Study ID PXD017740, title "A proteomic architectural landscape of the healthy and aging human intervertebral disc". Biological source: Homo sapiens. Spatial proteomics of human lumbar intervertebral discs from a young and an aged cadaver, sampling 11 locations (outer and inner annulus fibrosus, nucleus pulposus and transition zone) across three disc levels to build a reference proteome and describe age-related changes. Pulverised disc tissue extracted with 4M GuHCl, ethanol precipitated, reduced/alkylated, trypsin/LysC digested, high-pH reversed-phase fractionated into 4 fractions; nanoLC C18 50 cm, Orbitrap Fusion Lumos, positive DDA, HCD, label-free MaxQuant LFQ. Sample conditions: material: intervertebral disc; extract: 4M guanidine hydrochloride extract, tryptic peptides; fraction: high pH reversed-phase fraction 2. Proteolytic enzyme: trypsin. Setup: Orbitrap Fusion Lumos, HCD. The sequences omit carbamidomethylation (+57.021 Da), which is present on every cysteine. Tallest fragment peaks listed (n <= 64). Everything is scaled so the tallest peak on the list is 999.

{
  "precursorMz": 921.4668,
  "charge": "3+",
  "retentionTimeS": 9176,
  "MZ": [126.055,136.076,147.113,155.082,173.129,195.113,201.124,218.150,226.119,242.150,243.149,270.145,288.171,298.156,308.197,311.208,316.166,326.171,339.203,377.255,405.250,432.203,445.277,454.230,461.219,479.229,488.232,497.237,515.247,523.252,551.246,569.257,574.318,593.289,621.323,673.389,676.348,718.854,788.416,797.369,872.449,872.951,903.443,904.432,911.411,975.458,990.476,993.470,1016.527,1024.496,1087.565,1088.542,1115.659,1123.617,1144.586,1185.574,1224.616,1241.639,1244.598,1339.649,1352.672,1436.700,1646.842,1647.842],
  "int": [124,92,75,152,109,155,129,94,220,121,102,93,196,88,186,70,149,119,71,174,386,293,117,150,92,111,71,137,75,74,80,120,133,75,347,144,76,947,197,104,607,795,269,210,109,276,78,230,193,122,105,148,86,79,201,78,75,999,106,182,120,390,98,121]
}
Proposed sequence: W[Oxidation]LYLSENALSSLQPGALDDVENLAK [0.75]
Precursor neutral mass: 2761.379 Da
Explained peaks: 147.113 [y1+], 218.150 [y2+], 445.277 [y4+], 574.318 [y5+], 673.389 [y6+], 788.416 [y7+], 903.443 [y8+], 1016.527 [y9+], 1087.565 [y10+], 1144.586 [y11+], 1241.639 [y12+], 621.323 [y12++], 316.166 [b2+], 479.229 [b3+], 993.470 [b8+], 201.124 [y2-NH3+], 1224.616 [y12-NH3+], 1352.672 [y13-NH3+], 676.348 [y13-H2O++], 298.156 [b2-H2O+], 461.219 [b3-H2O+], 975.458 [b8-H2O+], 1088.542 [b9-H2O+], 288.171 [a2+], 155.082 [PG internal], 226.119 [QP internal], 242.150 [LQ internal], 339.203 [LQP internal], 454.230 [PGALD internal], 569.257 [PGALDD internal], 136.076 [imm. Y]